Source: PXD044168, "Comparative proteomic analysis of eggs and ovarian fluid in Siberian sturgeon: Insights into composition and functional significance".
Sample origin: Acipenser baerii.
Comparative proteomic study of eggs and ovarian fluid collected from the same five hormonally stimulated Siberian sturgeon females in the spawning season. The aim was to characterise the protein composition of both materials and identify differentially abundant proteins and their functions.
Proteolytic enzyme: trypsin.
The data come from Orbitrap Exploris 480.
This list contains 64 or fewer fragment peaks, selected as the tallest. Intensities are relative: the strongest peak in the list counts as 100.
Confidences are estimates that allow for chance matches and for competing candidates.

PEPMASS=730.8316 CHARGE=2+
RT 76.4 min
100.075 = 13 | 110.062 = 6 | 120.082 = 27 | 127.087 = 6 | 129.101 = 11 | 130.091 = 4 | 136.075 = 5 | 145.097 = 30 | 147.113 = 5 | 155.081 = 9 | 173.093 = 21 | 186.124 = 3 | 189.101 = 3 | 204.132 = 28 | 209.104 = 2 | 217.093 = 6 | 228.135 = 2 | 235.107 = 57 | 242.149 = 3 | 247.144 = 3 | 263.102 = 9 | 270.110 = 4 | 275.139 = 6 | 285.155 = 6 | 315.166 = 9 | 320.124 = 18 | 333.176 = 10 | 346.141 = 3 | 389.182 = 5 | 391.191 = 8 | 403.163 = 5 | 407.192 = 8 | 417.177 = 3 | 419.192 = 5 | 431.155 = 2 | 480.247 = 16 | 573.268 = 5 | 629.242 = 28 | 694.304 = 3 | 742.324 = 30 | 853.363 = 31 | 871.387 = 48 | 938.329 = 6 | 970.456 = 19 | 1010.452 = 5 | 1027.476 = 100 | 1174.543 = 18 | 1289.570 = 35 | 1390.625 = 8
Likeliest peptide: ATNFGVQ(deam)LC(mmts)FEGK [75%]; else ATN(deam)FGVQLC(mmts)FEGK [10%]
The doubt is over which residue is modified.
Protein match: Vitellogenin (EOD39_12989, A0A662YPP2)
Measured neutral mass: 1459.649 Da
Fragment annotation for the first candidate: 120.082: imm F; 129.101: y1-H2O+; 145.097: a2+; 147.113: y1+; 155.081: b2-H2O+; 173.093: b2+; 186.124: y2-H2O+; 204.132: y2+; 270.110: b3-NH3+; 315.166: y3-H2O+; 333.176: y3+; 417.177: b4-NH3+; 480.247: y4+; 573.268: b6-NH3+; 629.242: y5+; 742.324: y6+; 853.363: y7-H2O+; 970.456: y8+; 1010.452: y9-NH3+; 1027.476: y9+; 1174.543: y10+